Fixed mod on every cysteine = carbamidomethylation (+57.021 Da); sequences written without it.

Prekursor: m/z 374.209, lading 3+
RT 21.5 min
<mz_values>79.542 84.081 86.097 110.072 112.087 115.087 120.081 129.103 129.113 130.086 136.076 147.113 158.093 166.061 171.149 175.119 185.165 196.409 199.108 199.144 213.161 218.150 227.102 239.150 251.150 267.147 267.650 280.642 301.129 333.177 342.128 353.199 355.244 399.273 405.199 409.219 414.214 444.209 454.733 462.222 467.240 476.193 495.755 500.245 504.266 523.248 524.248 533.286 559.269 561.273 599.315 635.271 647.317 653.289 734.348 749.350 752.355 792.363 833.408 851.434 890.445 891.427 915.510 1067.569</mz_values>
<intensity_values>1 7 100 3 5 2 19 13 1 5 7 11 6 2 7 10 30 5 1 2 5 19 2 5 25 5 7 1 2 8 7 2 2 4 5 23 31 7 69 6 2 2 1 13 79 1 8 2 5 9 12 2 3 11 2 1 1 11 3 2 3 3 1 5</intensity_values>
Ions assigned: 86.10 [imm. L/I]; 112.09 [imm. R-17]; 120.08 [imm. F]; 129.11 [imm. R]; 158.09 [y1-17]; 171.15 [int. VV-28]; 175.12 [y1]; 185.17 [a2]; 199.14 [int. VV]; 213.16 [b2]; 355.24 [int. VVR]; 405.20 [y6^2+]; 409.22 [y3]; 454.73 [y7^2+]; 495.76 [y8-17^2+]; 500.25 [int. VRED]; 504.27 [y8^2+]; 524.25 [y4]; 653.29 [y5]; 792.36 [y6-17]; 890.45 [y7-18]; 891.43 [y7-17]
Peptide call: IVVREDFSR [confident, 99%]
Mods: none
Elemental formula: C49H81N15O15
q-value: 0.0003
Protein: Glutamate decarboxylase (SMACR_12755, A0A8S8ZNC3)
Species: Sordaria macrospora
Residues the ladder does not order: F7-S8

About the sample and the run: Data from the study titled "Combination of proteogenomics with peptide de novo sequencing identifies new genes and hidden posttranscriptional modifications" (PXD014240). Species: Sordaria macrospora. The sample: strain: R19027 (wild type); genotype: wild type; genome: PRJNA391581; material: mycelium; time: 7 days; medium: BMM liquid medium; method: trypsin digestion, pH 8. Protein digestion was performed with trypsin.